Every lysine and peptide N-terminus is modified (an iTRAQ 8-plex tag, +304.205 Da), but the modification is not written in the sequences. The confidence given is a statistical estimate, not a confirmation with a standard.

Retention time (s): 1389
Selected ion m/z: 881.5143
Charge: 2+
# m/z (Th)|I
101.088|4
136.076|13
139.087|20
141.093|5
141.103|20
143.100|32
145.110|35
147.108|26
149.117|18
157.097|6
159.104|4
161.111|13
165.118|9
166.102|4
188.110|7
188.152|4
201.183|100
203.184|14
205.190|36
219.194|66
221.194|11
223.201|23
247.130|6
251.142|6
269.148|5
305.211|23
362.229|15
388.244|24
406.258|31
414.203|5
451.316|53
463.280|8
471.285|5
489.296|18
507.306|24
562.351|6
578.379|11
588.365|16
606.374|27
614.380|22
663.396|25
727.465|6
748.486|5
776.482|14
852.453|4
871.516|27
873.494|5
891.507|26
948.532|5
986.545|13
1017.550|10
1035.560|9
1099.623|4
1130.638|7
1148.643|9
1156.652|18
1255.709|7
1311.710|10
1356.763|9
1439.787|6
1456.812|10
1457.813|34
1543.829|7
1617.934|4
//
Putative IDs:
* TTVGIDGSLYK (firm, 99%)
PTMs: only the fixed ones | Formula: C65[13C]14H132N18[15N]2O24 | Calculated mass: 1761.0134 Da | Precursor error: +0.4 ppm | Matched intensity: 42% | Bond coverage: 10 of 10 | Measured neutral mass: 1761.014 Da
Fragment assignments:
mz,ion
136.08,imm Y
305.21,cleaved tag
406.26,b1
451.32,y1
489.30,b2-H2O
507.31,b2
578.38,a3
588.37,b3-H2O
606.37,b3
614.38,y2
663.40,b4
727.47,y3
748.49,a5
776.48,b5
871.52,y5
873.49,b6-H2O
891.51,b6
948.53,b7
986.55,y6
1017.55,b8-H2O
1035.56,b8
1099.62,y7
1130.64,b9-H2O
1148.64,b9
1156.65,y8
1255.71,y9
1311.71,b10
1356.76,y10

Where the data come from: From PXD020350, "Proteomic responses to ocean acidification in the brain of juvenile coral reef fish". organism=Acanthochromis polyacanthus. Conditions of this sample: material: whole brain; time: juvenile, 5 weeks old; extract: protein, tryptic peptides, SCX fractionated; mixed channels: control and elevated CO2 (short-term, long-term, inter-generational) for sensitive and tolerant parental phenotypes. The digestion used trypsin. The mass spectrometer was Q Exactive HF.